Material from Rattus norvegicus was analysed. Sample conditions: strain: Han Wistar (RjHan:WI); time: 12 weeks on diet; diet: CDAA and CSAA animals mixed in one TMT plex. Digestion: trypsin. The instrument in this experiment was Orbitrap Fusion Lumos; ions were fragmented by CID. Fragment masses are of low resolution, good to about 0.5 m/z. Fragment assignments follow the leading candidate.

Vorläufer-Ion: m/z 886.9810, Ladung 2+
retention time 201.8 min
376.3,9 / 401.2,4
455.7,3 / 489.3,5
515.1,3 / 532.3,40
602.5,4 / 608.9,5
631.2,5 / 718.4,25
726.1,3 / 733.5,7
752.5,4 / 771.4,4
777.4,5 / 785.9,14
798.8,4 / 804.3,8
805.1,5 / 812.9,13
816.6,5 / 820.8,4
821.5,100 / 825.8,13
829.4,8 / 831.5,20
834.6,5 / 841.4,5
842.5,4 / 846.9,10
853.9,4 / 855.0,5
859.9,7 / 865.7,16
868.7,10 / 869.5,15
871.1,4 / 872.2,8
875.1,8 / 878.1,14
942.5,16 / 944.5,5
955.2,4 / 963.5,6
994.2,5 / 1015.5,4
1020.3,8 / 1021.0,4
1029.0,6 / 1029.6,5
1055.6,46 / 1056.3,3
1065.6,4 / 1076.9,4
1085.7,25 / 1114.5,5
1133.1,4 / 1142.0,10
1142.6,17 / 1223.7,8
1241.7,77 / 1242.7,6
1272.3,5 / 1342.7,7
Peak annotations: y6 631.2, y7 +S 718.4, y8 +L 831.5, y9 +L 944.5, y10 +A 1015.5, y12 +PE 1241.7, b6 829.4, b7 +L 942.5, b8 +L 1055.6, b9 +S 1142.6, b11 +VT 1342.7, a2 376.3, y5 or b3 532.3, prec-H2O++ 878.1, y12 isotope 1242.7
Sequence: [TMT6plex]-SSQPEALLSVTNNAL
Estimated probability: 99%
PTMs: a TMT 6/10/11-plex tag on the N-terminus; Calculated monoisotopic mass: 1771.9519 Da; Precursor error: -2.5 ppm; Explained intensity: 42%; Cleavages seen: 7 of 14; Source protein: Short/branched chain specific acyl-CoA dehydrogenase, mitochondrial (Acadsb, P70584); Residues: 35-49; Organism: Rattus norvegicus; Precursor neutral mass: 1771.947 Da; Peptide ends: one end was not made by the enzyme; Order not fixed by the main ion series: S1-Q3, P4-E5, V10-T11, N12-L15